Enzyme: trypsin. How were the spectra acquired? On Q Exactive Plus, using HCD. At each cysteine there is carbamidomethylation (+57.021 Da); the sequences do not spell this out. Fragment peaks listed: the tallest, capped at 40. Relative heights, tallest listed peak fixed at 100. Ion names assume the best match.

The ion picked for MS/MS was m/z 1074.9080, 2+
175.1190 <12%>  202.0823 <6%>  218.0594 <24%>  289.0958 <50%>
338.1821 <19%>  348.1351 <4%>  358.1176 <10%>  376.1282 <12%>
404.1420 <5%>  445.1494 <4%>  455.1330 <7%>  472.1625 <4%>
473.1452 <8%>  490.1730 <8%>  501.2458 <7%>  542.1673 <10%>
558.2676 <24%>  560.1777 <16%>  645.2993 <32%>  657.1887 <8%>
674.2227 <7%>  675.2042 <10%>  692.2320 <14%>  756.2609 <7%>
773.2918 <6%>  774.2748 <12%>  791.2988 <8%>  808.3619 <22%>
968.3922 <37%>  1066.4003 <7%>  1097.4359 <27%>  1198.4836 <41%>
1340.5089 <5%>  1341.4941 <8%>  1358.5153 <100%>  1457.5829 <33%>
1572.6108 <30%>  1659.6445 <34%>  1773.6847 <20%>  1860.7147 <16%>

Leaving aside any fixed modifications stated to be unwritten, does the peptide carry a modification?
Modifications to report: none.

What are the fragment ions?
175.1190 y1, 202.0823 int(SN), 218.0594 b2, 289.0958 b3, 338.1821 y2, 348.1351 a4, 358.1176 b4-H2O, 376.1282 b4, 404.1420 int(SNSD), 472.1625 b5-H2O, 473.1452 b5-NH3, 490.1730 b5, 501.2458 y3, 558.2676 y4, 560.1777 b6-NH3, 645.2993 y5, 674.2227 b7-H2O, 675.2042 b7-NH3, 692.2320 b7, 773.2918 b8-H2O, 774.2748 b8-NH3, 791.2988 b8, 808.3619 y6, 968.3922 y7, 1066.4003 precursor-NH3++, 1097.4359 y8, 1198.4836 y9, 1340.5089 y10-H2O, 1341.4941 y10-NH3, 1358.5153 y10, 1457.5829 y11, 1572.6108 y12, 1659.6445 y13, 1773.6847 y14, 1860.7147 y15

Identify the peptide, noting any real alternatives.
CGASNSDVCTECYSGYYR
Chance of being right: 99%
Alternative assignments: none in contention

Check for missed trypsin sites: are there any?
Missed sites: 0.